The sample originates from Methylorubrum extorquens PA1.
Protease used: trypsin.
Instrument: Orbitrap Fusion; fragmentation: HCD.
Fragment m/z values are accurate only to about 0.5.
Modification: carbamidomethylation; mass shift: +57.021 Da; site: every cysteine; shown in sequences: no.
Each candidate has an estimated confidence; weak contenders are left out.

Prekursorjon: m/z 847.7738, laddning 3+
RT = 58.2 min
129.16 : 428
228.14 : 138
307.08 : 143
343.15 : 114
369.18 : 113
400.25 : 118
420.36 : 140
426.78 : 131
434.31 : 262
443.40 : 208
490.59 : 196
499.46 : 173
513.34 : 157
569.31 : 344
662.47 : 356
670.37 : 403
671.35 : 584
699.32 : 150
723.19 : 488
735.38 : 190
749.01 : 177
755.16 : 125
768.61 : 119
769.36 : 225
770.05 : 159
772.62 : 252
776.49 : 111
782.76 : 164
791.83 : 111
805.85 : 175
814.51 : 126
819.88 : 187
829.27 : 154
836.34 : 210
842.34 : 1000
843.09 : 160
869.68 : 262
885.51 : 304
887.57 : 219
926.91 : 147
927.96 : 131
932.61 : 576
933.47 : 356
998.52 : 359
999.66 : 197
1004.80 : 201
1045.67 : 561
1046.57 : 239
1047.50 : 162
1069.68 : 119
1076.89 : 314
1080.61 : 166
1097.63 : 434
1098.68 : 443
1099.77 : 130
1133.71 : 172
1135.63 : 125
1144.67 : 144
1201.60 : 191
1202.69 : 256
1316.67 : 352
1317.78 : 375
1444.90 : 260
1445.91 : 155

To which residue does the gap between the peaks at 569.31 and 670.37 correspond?
Difference 101.06, in line with threonine (T) (residue mass 101.05).

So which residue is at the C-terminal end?
Arginine, i.e. R.

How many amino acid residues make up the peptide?
Residues: 23.

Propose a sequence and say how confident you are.
QRGQESQALVKDGVLYVTGSYSR, confident

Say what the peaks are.
ion	m/z
y(5)	569.31
y(6)	670.37
y(7)	769.36
y(8)	932.61
y(9)	1045.67
y(10)	1144.67
y(11)	1201.60
y(12)	1316.67
y(13)	1444.90
y(13)^2	723.19
y(14)^2	772.62
y(15)^2	829.27
b(7)	814.51
b(8)	885.51
b(8)^2	443.40
b(9)	998.52
b(10)	1097.63
b(12)^2	671.35
b(13)^2	699.32
b(14)^2	749.01
b(10)-NH3	1080.61
y(8) isotope	933.47
b(9) isotope	999.66
y(9) isotope	1046.57
y(13) isotope	1445.91

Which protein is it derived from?
PQQ-dependent methanol/ethanol family dehydrogenase (KEC54_28640, A0AAX3WR23), residues 83 to 105 (other genes whose proteins hold it: 2).

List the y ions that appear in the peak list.
y5, y6, y7, y8, y9, y10, y11, y12, y13, y14 and y15.

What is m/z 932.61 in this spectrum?
The identity of the m/z 932.61 peak is y(8): the last 8 residues (YVTGSYSR), charge 1+.

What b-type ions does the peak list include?
b7, b8, b9, b10, b12, b13 and b14.